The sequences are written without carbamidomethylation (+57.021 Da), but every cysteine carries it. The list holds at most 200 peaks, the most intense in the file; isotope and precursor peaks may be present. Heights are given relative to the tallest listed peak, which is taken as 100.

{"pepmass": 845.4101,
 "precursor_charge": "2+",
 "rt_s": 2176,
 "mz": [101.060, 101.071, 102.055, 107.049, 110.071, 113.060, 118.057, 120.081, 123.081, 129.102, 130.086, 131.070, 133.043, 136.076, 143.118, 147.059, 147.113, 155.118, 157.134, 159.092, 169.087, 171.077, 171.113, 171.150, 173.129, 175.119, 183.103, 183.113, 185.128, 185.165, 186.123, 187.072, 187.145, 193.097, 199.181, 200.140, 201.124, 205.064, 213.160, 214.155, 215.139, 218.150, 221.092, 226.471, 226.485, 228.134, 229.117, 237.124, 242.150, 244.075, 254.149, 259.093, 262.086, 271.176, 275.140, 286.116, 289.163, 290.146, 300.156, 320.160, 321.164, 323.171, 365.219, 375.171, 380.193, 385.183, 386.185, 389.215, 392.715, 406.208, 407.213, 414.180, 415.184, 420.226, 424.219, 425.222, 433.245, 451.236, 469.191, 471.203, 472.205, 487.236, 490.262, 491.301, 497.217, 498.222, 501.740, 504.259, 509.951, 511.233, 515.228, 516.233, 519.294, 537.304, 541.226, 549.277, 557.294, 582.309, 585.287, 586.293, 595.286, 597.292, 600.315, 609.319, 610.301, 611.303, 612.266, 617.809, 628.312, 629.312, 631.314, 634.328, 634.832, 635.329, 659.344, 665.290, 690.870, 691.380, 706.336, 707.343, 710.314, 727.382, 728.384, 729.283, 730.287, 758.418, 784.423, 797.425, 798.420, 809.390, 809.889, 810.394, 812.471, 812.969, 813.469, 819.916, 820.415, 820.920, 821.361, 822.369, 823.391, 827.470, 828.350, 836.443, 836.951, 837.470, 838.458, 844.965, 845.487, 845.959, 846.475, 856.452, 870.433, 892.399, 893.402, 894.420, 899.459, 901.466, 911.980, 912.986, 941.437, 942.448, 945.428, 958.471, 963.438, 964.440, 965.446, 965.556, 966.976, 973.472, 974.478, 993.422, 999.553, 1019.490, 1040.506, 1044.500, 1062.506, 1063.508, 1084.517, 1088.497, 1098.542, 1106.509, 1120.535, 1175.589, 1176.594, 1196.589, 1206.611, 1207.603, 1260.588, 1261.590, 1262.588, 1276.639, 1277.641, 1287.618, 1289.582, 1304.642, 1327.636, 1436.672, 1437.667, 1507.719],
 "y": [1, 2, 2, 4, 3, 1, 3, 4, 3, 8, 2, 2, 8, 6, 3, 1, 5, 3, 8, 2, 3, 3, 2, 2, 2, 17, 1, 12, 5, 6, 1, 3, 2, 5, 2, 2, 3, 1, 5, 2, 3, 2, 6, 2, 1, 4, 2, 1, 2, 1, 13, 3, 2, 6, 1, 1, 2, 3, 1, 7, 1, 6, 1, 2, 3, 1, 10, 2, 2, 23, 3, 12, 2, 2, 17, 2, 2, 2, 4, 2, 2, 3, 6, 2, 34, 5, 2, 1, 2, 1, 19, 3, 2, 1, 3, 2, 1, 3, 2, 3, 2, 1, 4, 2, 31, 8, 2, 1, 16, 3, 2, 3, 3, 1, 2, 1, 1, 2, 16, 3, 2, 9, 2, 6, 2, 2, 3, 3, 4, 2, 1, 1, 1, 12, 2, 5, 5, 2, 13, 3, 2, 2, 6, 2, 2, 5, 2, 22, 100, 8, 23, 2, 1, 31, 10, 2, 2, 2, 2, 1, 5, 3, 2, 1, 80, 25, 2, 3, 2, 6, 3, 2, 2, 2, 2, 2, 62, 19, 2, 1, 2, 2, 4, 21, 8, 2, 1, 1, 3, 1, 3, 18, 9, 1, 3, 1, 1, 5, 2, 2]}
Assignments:
175.12 → y1 +R
290.15 → y2 +D
389.22 → y3 +V
490.26 → y4 +T
706.34 → y6 +SE
821.36 → y7 +D
892.40 → y8 +A
963.44 → y9 +A
1062.51 → y10 +V
1175.59 → y11 +L
1276.64 → y12 +T
1436.67 → y13 +C
183.11 → b2 +(+26)-VG
254.15 → b3 +A
414.18 → b4 +C
515.23 → b5 +T
628.31 → b6 +L
727.38 → b7 +V
798.42 → b8 +A
945.43 → y9-H2O
1044.50 → y10-H2O
497.22 → b5-H2O
610.30 → b6-H2O
155.12 → a2
386.19 → a4
487.24 → a5
600.32 → a6
143.12 → internal-VA-CO
171.11 → internal-VA
173.13 → internal-TV-CO
185.17 → internal-LV-CO
187.07 → internal-AD
187.15 → internal-TL-CO
201.12 → internal-TV
213.16 → internal-LV
215.14 → internal-TL
242.15 → internal-VAA
244.08 → internal-CT-H2O
262.09 → internal-CT
375.17 → internal-CTL
102.06 → E immonium
133.04 → C(cam) immonium
415.18 → b4 isotope
498.22 → b5-H2O isotope
516.23 → b5 isotope
611.30 → b6-H2O isotope
629.31 → b6 isotope
707.34 → y6 isotope
728.38 → b7 isotope
822.37 → y7 isotope
893.40 → y8 isotope
964.44 → y9 isotope
965.45 → y9 2nd isotope
1063.51 → y10 isotope
1176.59 → y11 isotope
1277.64 → y12 isotope
1437.67 → y13 isotope
Sequences that fit:
* (+26)-VGACTLVAADSETVDR, probable
Mods: an acetaldehyde adduct on the N-terminus | Calculated mass: 1688.8039 Da | Error: +1.0 ppm | Stretches of unproven order: V1-G2, S11-E12

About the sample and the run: The protease here was trypsin. Instrument used: Orbitrap Exploris 480. Fragmentation used: HCD.